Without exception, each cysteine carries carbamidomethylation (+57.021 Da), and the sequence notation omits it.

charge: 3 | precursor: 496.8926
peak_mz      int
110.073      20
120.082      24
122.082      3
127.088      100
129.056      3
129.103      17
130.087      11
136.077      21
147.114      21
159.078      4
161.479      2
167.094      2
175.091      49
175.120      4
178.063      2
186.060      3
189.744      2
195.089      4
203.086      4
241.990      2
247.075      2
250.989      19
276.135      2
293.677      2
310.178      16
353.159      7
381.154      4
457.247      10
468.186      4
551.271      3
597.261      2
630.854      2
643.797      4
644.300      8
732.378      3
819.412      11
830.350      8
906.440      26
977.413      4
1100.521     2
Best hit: AMDAGHSSFQFYK (confidence 0.99)
PTMs: none
Elemental formula: C67H93N17O20S
Mass error: +3.8 ppm
Share of listed intensity explained: 59%
Neutral mass: 1487.656 Da
Order taken from the database: A1-M2, D3-A4, G5-H6, F9-Q10
Marked peaks:
147.11: y1
310.18: y2
457.25: y3
732.38: y5
819.41: y6
906.44: y7
1100.52: y9
643.80: y11^2+
203.09: b2
129.10: y1-H2O
130.09: y1-NH3
175.09: a2
167.09: int(GH-CO)
195.09: int(GH)
247.08: int(MD)
276.14: int(FQ)
353.16: int(AGHS)
381.15: int(DAGH)
110.07: imm. H
120.08: imm. F
136.08: imm. Y

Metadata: This one is from Homo sapiens. Fragmentation type: HCD.